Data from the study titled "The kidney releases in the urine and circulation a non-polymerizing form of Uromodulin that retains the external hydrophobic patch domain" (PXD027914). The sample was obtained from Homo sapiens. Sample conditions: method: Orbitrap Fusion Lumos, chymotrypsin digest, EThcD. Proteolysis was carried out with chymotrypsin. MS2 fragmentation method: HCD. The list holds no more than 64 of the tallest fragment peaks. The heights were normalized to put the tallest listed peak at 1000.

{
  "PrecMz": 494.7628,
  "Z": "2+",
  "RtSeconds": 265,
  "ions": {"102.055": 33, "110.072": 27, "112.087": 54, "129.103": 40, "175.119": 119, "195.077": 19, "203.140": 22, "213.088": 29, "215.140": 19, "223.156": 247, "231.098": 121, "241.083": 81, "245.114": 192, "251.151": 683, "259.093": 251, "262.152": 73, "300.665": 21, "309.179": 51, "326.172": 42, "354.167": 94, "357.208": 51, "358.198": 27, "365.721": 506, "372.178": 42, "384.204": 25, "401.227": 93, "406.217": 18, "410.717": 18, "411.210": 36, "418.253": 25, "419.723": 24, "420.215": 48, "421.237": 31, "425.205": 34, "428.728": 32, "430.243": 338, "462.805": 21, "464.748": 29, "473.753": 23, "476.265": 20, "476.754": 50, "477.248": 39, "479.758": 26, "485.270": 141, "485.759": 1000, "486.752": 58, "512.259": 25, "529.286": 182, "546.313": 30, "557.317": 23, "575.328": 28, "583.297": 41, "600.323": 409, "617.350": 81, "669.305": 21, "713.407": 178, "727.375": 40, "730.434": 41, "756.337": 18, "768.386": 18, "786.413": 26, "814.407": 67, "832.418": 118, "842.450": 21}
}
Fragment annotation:
* 175.119 = y1
* 262.152 = y2
* 418.253 = y3
* 546.313 = y4
* 617.350 = y5
* 309.179 = y5^2
* 730.434 = y6
* 365.721 = y6^2
* 430.243 = y7^2
* 259.093 = b2
* 372.178 = b3
* 727.375 = b6
* 814.407 = b7
* 401.227 = y3-NH3
* 529.286 = y4-NH3
* 600.323 = y5-NH3
* 300.665 = y5-NH3^2
* 713.407 = y6-NH3
* 357.208 = y6-NH3^2
* 842.450 = y7-NH3
* 421.237 = y7-H2O^2
* 241.083 = b2-H2O
* 354.167 = b3-H2O
* 425.205 = b4-H2O
* 102.055 = a1
* 231.098 = a2
* 786.413 = a7
* 485.759 = p-H2O^2
* 112.087 = imm(R-NH3)
Likeliest peptide: EEIAQRSR
Assignment confidence: firm
Chemical formula: C39H69N15O15 | Calculated monoisotopic mass: 987.5098 Da | Mass error: +1.3 ppm | Cleavages seen: 7 of 7 | Neutral mass: 987.511 Da | Specificity: one end was not made by the enzyme | Residues whose order the peaks leave open: none